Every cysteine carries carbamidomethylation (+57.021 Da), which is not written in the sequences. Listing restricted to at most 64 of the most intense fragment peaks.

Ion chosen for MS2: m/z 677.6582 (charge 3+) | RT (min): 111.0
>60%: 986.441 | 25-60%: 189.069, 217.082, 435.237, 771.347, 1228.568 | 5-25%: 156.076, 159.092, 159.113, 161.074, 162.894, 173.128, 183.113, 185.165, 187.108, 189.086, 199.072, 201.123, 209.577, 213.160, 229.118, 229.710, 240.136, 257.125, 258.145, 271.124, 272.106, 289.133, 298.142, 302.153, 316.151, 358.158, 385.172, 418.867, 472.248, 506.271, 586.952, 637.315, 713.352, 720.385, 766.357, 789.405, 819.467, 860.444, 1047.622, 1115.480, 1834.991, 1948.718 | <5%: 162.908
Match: MGLSVSEVIEGYEMACKK - 99%
Calculated monoisotopic mass: 2029.9523 Da
Mass error: +0.2 ppm
Precursor neutral mass: 2029.953 Da
Matched peaks: 435.237 is y3+, 506.271 is y4+, 637.315 is y5+, 766.357 is y6+, 986.441 is y8+, 1115.480 is y9+, 1228.568 is y10+, 189.069 is b2+, 302.153 is b3+, 161.074 is a2+, 240.136 is internal-GLS-H2O, 258.145 is internal-GLS, 298.142 is internal-VSE-H2O, 316.151 is internal-VSE

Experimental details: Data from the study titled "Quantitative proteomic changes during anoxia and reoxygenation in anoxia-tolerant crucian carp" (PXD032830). Tissue lysis, acetone precipitation, reduction and alkylation, trypsin digestion, ZipTip C18 cleanup; nano-LC on a 50 cm PepMap C18 column with a Q Exactive, data-dependent top-10 HCD, label-free quantification. The sample: organism: Carassius carassius. Enzyme used for proteolysis: trypsin. Source instrument: Q Exactive.